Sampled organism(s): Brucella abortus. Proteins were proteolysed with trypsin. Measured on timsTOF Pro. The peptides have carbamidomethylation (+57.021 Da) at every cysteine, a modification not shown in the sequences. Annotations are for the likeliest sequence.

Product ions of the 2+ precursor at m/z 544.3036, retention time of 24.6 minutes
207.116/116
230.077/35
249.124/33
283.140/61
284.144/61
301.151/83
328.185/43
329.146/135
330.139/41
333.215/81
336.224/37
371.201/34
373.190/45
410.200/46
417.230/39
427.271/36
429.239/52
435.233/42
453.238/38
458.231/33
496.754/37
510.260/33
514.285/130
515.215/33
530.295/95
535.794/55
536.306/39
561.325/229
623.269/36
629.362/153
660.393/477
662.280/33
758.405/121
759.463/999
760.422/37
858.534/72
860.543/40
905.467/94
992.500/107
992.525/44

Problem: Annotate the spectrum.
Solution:
y7 759.46
y6 660.39
y5 561.33
b4 329.15
a4 301.15
y3 333.22
y8 858.53
p-NH3++ 535.79
b5-H2O 410.20
int. VVE 328.19
b3 230.08

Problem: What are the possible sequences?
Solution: GDGVVVVESVK
Probability correct: 99%